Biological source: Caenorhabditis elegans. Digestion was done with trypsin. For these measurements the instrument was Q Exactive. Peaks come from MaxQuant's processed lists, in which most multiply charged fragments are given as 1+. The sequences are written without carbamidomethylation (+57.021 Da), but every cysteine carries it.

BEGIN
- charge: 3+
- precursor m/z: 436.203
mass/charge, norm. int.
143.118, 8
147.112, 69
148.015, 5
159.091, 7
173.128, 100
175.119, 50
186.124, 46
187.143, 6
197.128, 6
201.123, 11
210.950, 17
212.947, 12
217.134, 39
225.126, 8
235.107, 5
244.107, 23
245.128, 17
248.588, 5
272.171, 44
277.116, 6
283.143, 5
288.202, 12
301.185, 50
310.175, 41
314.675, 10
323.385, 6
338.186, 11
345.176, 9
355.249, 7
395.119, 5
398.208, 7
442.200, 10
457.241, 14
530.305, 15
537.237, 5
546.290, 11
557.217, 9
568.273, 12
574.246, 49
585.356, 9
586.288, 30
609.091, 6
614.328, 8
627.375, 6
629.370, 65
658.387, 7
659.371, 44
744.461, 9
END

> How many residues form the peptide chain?
Residues: 10.

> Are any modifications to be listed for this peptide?
None.

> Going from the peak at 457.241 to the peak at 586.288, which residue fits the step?
The match is glutamate (E): gap 129.047, residue mass 129.043.

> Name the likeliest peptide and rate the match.
#1 KDTNDFEFYK, 0.99

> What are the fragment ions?
y1 at 147.112, b5 at 574.246, y2 at 310.175, y4 at 586.288, y3 at 457.241, y4-H2O at 568.273, b5-NH3 at 557.217, b3 at 345.176